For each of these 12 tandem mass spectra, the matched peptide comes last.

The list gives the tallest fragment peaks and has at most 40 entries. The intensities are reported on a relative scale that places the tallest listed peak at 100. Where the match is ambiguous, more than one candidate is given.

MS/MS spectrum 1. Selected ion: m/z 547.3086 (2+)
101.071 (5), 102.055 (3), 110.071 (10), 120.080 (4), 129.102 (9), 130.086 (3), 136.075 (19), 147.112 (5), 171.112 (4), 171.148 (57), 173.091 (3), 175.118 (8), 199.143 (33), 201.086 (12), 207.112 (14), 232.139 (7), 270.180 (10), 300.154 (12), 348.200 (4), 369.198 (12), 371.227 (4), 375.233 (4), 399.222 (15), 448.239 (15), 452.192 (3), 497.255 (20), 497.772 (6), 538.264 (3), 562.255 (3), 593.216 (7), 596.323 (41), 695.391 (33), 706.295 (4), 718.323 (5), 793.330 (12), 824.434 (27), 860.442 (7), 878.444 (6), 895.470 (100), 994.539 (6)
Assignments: y1 +R 175.118; y2 +G 232.139; y3 +H 369.198; y4 +Q 497.255; y5 +V 596.323; y6 +V 695.391; y6++ 348.200; y7 +E 824.434; y8 +A 895.470; y8++ 448.239; y9 +V 994.539; y9++ 497.772; b2 +VV 199.143; b3 +A 270.180; b4 +E 399.222; y8-NH3 878.444; a2 171.148; a4 371.227; VA internal 171.112; AE-CO internal 173.091; AE internal 201.086; VAE internal 300.154; imm. Q 101.071; imm. E 102.055; imm. H 110.071
Rank 1: VVAEVVQHGR
Certainty: high, 99%
Bonds covered: 9 of 9
Residues whose order the peaks leave open: none

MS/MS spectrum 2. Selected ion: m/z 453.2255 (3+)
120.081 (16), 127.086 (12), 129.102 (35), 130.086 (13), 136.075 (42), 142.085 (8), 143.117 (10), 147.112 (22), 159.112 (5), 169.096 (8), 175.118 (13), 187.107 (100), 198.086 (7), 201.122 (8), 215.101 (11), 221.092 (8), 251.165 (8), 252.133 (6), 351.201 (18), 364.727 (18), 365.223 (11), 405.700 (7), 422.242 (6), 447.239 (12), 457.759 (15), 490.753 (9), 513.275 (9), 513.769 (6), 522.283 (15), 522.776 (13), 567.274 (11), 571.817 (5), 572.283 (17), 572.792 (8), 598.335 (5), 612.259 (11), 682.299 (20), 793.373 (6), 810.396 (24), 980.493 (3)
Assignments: y1 +K 147.112; y3 +GF 351.201; y5 +TD 567.274; y6 +D 682.299; y7 +K 810.396; y7++ 405.700; y9 +GI 980.493; y9++ 490.753; y10++ +Y 572.283; b2 +DV 215.101; y1-H2O 129.102; y1-NH3 130.086; y7-NH3 793.373; a2 187.107; YG internal 221.092; imm. F 120.081; imm. Y 136.075
Rank 1: DVYGIKDTDGFK
Certainty: high, 99%
Bonds covered: 7 of 11
Residues whose order the peaks leave open: D1-V2, G4-I5, T8-D9, G10-F11

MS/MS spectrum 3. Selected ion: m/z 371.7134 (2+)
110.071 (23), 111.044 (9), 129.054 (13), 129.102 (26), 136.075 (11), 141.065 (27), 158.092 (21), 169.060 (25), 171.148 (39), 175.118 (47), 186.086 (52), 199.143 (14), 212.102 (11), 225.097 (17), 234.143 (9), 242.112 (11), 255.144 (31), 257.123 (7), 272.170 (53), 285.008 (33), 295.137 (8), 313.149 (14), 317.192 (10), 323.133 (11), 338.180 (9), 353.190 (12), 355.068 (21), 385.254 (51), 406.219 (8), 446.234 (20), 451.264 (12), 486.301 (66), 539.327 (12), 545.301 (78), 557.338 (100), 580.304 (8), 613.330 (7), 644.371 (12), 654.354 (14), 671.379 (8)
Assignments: y1 +R 175.118; y2 +P 272.170; y3 +I 385.254; y4 +T 486.301; y5 +A 557.338; y6 +N 671.379; b2 +AN 186.086; b3 +A 257.123; y2-NH3 255.144; y5-H2O 539.327; y6-NH3 654.354; b2-NH3 169.060; a2 158.092
Rank 1: ANATIPR
Certainty: high, 99%
Bonds covered: 6 of 6
Residues whose order the peaks leave open: none

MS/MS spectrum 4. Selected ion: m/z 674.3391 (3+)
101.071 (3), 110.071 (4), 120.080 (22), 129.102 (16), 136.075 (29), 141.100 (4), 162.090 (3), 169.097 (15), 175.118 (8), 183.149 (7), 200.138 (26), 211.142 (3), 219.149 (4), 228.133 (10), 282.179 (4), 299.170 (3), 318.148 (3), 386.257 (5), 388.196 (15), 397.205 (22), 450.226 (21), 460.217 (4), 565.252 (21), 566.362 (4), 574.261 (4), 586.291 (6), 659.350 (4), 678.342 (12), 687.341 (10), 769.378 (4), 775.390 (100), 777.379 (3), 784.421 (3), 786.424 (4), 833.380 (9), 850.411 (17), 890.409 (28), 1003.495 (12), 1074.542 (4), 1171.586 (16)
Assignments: y1 +R 175.118; y4 +STS 450.226; y5 +D 565.252; y6 +L 678.342; y7 +P 775.390; y7++ 388.196; y8 +D 890.409; y9 +I 1003.495; y10 +A 1074.542; y11 +P 1171.586; y11++ 586.291; b2 +NI 228.133; b3 +A 299.170; b6 +AM(ox)G 574.261; b7 +L 687.341; b8 +Y 850.411; b8-NH3 833.380; a2 200.138; a7 659.350; PA-CO internal 141.100; PA internal 169.097; PL-CO internal 183.149; PL internal 211.142; PAI internal 282.179; M(ox)GL internal 318.148; PAID internal 397.205; imm. Y 136.075
Rank 1: NIAAM(ox)GLYPAIDPLDSTSR
Certainty: high, 99%
Bonds covered: 13 of 18
Residues whose order the peaks leave open: N1-I2, A4-G6, S16-S18

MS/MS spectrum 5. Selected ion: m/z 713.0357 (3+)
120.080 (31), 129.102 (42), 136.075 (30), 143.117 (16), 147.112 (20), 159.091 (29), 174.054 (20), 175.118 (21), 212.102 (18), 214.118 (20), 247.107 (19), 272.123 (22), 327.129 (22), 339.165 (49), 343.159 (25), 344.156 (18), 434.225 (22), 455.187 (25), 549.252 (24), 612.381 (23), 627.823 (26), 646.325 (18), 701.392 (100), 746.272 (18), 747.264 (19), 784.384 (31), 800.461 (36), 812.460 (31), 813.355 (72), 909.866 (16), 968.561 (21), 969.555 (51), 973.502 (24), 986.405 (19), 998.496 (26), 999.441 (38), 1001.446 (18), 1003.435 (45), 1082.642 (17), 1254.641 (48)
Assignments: y1 +R 175.118; y6 701.392; y7 +V 800.461; y11 1254.641; y11++ 627.823; b8 784.384; PND internal 327.129; DQV internal 343.159; PNDQ internal 455.187
Rank 1: IVDDAGNVVPNDQVGELQVR
Certainty: fairly high, 90%
Bonds covered: 5 of 19
Residues whose order the peaks leave open: I1-V8, P10-Q13, G15-V19

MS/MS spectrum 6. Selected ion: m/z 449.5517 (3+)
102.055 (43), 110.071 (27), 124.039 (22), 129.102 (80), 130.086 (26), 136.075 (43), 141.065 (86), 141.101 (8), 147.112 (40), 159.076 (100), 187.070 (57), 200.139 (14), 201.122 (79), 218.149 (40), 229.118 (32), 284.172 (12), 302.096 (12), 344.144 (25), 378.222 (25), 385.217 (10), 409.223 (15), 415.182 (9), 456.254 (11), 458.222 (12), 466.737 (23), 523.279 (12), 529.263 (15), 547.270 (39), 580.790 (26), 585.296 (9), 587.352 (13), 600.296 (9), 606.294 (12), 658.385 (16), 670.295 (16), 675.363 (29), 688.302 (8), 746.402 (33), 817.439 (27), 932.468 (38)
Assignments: y1 +K 147.112; y2 +A 218.149; y5 +AEE 547.270; y6 +K 675.363; y7 +A 746.402; y8 +A 817.439; y8++ 409.223; y9 +D 932.468; y9++ 466.737; y10++ +L 523.279; y11++ +D 580.790; b2 +GE 187.070; b3 +D 302.096; b4 +L 415.182; y1-H2O 129.102; y1-NH3 130.086; y2-H2O 200.139; y2-NH3 201.122; y4-H2O 458.222; y5-H2O 529.263; a2 159.076; DL internal 229.118; DLD internal 344.144; imm. E 102.055
Rank 1: GEDLDAAKAEEAK
Certainty: high, 99%
Bonds covered: 9 of 12
Residues whose order the peaks leave open: G1-E2, A9-E11

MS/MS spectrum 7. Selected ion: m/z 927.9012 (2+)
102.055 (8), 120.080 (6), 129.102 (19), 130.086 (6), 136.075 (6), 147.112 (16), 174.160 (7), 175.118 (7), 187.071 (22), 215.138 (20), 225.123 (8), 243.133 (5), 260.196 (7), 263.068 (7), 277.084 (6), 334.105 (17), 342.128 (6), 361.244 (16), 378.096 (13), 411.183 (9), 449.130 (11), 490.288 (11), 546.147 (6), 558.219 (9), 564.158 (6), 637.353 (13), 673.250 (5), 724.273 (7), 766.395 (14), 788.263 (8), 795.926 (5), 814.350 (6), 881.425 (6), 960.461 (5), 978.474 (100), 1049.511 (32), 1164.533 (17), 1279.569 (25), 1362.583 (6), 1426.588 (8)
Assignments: y1 +K 147.112; y2 +L 260.196; y3 +T 361.244; y4 +E 490.288; y5 +F 637.353; y6 +E 766.395; y7 +D 881.425; y8 +P 978.474; y9 +A 1049.511; y10 +D 1164.533; y11 +D 1279.569; y12 +M(ox) 1426.588; b2 +EL 243.133; y1-H2O 129.102; y1-NH3 130.086; y8-H2O 960.461; b2-H2O 225.123; b4-H2O 411.183; b5-H2O 558.219; b6-H2O 673.250; a1 102.055; a2 215.138; GE internal 187.071; M(ox)D internal 263.068; EM(ox) internal 277.084; GEM(ox) internal 334.105; PDE internal 342.128; M(ox)DD internal 378.096; GEM(ox)D internal 449.130; imm. F 120.080
Rank 1: ELGEM(ox)DDAPDEFETLK
Certainty: high, 99%
Bonds covered: 13 of 15
Residues whose order the peaks leave open: E1-L2, G3-E4

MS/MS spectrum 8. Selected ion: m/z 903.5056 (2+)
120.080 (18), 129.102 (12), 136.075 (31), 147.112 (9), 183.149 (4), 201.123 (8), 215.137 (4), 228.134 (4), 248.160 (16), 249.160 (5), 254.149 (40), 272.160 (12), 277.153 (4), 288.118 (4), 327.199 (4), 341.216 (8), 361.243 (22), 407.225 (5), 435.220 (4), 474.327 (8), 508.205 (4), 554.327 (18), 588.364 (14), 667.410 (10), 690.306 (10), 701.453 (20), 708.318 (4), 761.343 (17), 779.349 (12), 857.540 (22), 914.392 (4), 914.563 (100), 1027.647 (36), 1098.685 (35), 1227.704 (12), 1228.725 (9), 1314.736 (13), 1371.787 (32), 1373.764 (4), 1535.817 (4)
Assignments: y1 +K 147.112; y2 +T 248.160; y3 +I 361.243; y4 +I 474.327; y5 +N 588.364; y6 +I 701.453; y8 +GV 857.540; y9 +G 914.563; y10 +I 1027.647; y11 +A 1098.685; y14 +GSE 1371.787; b3 +ASL 272.160; b4 +Y 435.220; b7 +GSE 708.318; b8 +A 779.349; y1-H2O 129.102; b3-H2O 254.149; b7-H2O 690.306; b8-H2O 761.343; a4 407.225; SL internal 201.123; IT internal 215.137; IN internal 228.134; LY-CO internal 249.160; LY internal 277.153; SEA internal 288.118; VIN internal 327.199; INI internal 341.216; imm. Y 136.075
Rank 1: ASLYGSEAIGGVINIITK
Certainty: high, 99%
Bonds covered: 12 of 17
Residues whose order the peaks leave open: A1-L3, G5-E7, G11-V12

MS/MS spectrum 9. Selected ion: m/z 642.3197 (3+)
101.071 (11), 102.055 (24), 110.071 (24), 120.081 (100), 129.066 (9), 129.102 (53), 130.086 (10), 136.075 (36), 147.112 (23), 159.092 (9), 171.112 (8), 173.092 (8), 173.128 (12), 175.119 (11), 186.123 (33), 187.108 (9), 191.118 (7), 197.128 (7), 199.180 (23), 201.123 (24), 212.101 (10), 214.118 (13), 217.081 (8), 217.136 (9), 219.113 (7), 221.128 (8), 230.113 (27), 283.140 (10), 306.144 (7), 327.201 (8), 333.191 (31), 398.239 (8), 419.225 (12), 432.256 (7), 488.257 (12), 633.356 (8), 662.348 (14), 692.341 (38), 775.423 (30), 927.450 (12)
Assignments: y1 +K 147.112; y2 +W 333.191; y3 +V 432.256; y5 +ET 662.348; b2 +GA 129.066; b3 +T 230.113; y1-H2O 129.102; y1-NH3 130.086; b3-H2O 212.101; b4-H2O 283.140; a2 101.071; AT internal 173.092; TV-CO internal 173.128; AF-CO internal 191.118; TV internal 201.123; AF internal 219.113; SAF internal 306.144; imm. E 102.055; imm. F 120.081; imm. W 159.092
Rank 1: GATASAFASGSNQLETVWK
Certainty: fairly high, 90%
Bonds covered: 6 of 18
Residues whose order the peaks leave open: G1-A2, A4-L14, E15-T16

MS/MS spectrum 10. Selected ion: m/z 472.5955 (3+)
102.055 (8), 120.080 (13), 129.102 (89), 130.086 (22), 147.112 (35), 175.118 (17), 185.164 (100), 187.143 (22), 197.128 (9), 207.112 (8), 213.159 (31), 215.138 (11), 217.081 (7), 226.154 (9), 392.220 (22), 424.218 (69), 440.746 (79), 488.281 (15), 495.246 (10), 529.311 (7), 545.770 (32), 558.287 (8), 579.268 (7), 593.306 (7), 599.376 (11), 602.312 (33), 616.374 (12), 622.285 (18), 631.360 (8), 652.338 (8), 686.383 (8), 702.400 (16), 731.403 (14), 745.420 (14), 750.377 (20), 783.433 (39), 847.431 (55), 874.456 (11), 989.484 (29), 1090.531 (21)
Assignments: y1 +K 147.112; y4 +NNL 488.281; y5 +K 616.374; y6 +E 745.420; y7 +E 874.456; y8 +D 989.484; y8++ 495.246; y9 +T 1090.531; y9++ 545.770; y10++ +L 602.312; b2 +LV 213.159; y1-H2O 129.102; y1-NH3 130.086; y10-H2O++ 593.306; a2 185.164; imm. E 102.055
Rank 1: LVLTDEEKNNLK
Certainty: high, 99%
Bonds covered: 8 of 11
Residues whose order the peaks leave open: L1-V2, N9-L11

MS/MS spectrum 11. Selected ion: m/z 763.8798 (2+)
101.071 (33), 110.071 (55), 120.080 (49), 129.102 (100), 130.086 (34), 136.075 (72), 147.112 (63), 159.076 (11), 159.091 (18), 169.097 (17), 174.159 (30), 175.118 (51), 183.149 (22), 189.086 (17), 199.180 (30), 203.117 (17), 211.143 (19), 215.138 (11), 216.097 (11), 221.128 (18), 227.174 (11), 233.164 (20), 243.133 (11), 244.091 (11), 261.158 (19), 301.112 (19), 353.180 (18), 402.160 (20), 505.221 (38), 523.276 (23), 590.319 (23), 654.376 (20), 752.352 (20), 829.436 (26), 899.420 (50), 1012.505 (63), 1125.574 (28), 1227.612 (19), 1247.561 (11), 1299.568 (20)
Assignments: y1 +K 147.112; y7 752.352; y8 +F 899.420; y9 +I 1012.505; b2 +TG 159.076; b4 +DQ 402.160; y1-H2O 129.102; y1-NH3 130.086; GDQ internal 301.112; imm. Q 101.071; imm. F 120.080; imm. Y 136.075
Rank 1: TGDQIIFNDGYGVK
Certainty: fairly high, 90%
Bonds covered: 6 of 13
Residues whose order the peaks leave open: T1-G2, D3-Q4, N8-V13

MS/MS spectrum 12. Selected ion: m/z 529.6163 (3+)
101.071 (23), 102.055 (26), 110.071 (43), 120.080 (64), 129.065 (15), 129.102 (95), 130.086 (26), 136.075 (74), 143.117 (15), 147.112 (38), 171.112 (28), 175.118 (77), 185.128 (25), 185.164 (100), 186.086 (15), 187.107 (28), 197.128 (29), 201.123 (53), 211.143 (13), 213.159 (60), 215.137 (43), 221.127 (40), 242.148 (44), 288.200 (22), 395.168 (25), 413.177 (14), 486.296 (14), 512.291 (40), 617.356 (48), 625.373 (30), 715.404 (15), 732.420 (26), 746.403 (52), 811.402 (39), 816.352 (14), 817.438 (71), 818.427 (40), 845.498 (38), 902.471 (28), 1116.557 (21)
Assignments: y1 +R 175.118; y4 +VHT 512.291; y5 +I 625.373; y7 +NY 902.471; b2 +LG 171.112; a2 143.117; imm. H 110.071; imm. Y 136.075
Rank 1: LGSNVDVNYIVHTR
Certainty: fairly high, 90%
Bonds covered: 5 of 13
Residues whose order the peaks leave open: L1-G2, S3-V7, N8-Y9, V11-T13

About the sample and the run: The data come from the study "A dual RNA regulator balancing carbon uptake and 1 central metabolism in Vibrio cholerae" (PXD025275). Sample: Vibrio cholerae O1 biovar El Tor str. N16961. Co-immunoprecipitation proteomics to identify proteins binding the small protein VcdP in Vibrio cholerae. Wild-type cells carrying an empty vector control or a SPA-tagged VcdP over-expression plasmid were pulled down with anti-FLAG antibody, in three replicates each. Anti-FLAG co-immunoprecipitation from mid-log LB cultures; SP3 cleanup, reduction, alkylation, trypsin digestion; nanoLC on Acclaim PepMap C18 (50 cm) coupled to Q Exactive Plus; Proteome Discoverer SequestHT search. Sample details: material: cell lysate immunoprecipitate; genotype: wild type with SPA-tagged vcdP over-expression plasmid; treatment: anti-FLAG pull-down; medium: LB; time: mid-log phase. The protease used was trypsin. Mass spectrometer: Q Exactive Plus. Fragmentation method: HCD.